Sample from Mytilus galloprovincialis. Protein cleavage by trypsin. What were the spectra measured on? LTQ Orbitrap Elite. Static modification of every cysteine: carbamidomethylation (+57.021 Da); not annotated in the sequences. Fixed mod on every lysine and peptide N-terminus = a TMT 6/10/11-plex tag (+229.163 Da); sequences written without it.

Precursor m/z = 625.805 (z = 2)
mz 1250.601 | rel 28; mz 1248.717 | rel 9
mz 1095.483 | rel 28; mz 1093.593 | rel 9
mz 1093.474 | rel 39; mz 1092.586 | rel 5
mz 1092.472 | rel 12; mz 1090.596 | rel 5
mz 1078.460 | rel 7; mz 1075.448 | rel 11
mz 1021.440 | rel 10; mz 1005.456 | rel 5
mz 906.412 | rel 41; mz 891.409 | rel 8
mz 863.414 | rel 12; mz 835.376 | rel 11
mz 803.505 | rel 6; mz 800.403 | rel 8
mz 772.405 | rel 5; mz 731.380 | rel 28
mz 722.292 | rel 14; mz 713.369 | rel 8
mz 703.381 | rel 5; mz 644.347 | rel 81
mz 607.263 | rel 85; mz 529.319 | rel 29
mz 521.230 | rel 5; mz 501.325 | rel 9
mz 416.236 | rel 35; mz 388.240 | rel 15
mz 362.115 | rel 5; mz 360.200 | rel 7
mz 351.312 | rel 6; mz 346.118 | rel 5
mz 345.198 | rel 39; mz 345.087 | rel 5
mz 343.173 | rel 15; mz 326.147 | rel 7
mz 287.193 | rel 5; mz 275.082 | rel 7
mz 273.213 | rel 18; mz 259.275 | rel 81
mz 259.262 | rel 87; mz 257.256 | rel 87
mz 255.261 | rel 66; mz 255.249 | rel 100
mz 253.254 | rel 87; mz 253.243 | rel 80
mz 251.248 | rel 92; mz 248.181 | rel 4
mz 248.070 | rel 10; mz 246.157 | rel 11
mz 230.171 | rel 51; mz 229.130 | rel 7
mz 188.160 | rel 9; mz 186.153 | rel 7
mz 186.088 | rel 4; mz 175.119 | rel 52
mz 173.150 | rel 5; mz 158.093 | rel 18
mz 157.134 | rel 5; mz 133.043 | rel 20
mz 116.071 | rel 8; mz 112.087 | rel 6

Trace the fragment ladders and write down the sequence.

The precursor's neutral mass is 1249.595 Da, given m/z 625.805 and charge 2+.

y ladder as read from the C-terminus, with water plus a proton (19.018) as the base:
y1 175.119: +156.101 = R
y2 246.157: +71.038 = A
y3 360.200: +114.043 = N
y5 607.263: +247.063 = perhaps C(+57.02) + S (order unknown)
y6 722.292: +115.029 = D
y7 835.376: +113.084 = L/I
y8 906.412: +71.036 = A
The whole peptide (MH+) lies 344.19 above the last y ion, matching D with the terminal +229.16

The b ladder begins at 1.007 (a proton) and is read from the N-terminus:
b1 345.198: +344.191 = D with the terminal +229.16
b2 416.236: +71.038 = A
b3 529.319: +113.083 = L/I
b4 644.347: +115.028 = D
b5 731.380: +87.033 = S
b6 891.409: +160.029 = C(+57.02)
b7 1005.456: +114.047 = N
Remaining mass between the last b ion and MH+ - H2O: 227.14 = perhaps A + R, or L/I + N, or Q + V (order unknown)

The matched sequence, DALDSCNAR, has a theoretical mass of 1249.592 Da. Note that the steps do not separate L from I.

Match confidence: 99%
Fragment matches: 175.119 (y1), 246.157 (y2), 360.200 (y3), 607.263 (y5), 722.292 (y6), 835.376 (y7), 906.412 (y8), 345.198 (b1), 416.236 (b2), 529.319 (b3), 644.347 (b4), 731.380 (b5), 891.409 (b6), 1005.456 (b7), 158.093 (y1-NH3), 229.130 (y2-NH3), 343.173 (y3-NH3), 713.369 (b5-H2O), 388.240 (a2), 501.325 (a3), 703.381 (a5), 863.414 (a6), 1250.601 (parent), 346.118 (int. CNA), 362.115 (int. SCN), 112.087 (R-NH3 immonium), 133.043 (C(cam) immonium), 230.171 (cleaved tag)